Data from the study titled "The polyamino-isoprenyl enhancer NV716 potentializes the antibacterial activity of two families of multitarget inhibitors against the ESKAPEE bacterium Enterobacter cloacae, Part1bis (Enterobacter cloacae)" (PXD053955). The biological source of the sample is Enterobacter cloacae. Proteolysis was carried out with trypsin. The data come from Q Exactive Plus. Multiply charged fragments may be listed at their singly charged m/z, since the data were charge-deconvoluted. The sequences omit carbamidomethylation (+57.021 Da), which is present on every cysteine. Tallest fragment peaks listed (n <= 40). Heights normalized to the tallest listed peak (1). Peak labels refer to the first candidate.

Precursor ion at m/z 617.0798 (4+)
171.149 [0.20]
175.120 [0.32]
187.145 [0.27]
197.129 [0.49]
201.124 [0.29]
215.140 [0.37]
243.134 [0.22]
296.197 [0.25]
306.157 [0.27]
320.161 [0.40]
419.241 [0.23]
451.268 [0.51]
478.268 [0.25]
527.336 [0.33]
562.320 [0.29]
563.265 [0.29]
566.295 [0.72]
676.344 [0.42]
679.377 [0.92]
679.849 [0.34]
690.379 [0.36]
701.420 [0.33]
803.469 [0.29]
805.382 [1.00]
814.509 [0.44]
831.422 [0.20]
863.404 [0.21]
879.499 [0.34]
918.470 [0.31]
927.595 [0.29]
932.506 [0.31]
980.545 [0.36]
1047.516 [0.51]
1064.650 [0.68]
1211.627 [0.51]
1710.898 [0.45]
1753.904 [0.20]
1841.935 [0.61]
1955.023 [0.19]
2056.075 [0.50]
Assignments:
- y1, 175.120
- int(PVV), 296.197
- y3, 451.268
- y4, 566.295
- y5, 679.377
- y7, 879.499
- y8, 980.545
- y15, 1753.904
Candidate peptides:
1) APVVTIMGHVDHGK(carb)TSLLDYIR (prob. 0.35)
Observed mass: 2464.290 Da